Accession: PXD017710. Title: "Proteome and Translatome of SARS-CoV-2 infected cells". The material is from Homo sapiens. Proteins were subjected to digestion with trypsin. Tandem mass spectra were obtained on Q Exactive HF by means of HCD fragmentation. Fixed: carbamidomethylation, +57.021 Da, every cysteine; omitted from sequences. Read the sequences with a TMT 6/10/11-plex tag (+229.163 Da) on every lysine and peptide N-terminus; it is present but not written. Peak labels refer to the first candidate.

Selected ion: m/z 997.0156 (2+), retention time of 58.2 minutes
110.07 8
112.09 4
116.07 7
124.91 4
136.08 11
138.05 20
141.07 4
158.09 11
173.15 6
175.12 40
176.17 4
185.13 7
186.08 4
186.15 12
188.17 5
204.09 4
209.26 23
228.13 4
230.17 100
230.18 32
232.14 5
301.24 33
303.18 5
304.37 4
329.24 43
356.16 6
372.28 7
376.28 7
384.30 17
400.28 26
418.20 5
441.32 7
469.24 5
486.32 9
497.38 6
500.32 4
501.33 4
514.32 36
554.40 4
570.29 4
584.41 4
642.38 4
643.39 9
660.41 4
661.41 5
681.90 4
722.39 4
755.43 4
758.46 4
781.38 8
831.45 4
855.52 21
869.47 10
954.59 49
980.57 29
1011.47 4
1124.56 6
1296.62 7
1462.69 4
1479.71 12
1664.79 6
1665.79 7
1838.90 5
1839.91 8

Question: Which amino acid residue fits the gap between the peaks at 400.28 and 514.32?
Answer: Subtraction gives 114.04, which matches the residue mass of asparagine (N) (114.04).

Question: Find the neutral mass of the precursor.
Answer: 1992.017 Da. Working: subtract the proton mass 1.00728 from the m/z, then multiply by 2.

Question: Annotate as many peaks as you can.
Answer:
175.12 → y1
418.20 → y3
781.38 → y6
1011.47 → y8
1124.56 → y9
1479.71 → y13
1664.79 → y15
329.24 → b1
400.28 → b2
514.32 → b3
755.43 → b6
869.47 → b7
158.09 → y1-NH3
1462.69 → y13-NH3
301.24 → a1
372.28 → a2
486.32 → a3
356.16 → internal NPSG
469.24 → internal PSGNL
570.29 → internal PSGNLT
112.09 → R-NH3 immonium
136.08 → Y immonium
230.17 → tag ion
1665.79 → y15 iso1

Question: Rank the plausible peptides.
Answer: VANPSGNLTETYVQDR - secure

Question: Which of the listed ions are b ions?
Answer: b1, b2, b3, b6 and b7.

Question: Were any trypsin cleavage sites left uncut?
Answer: There are none.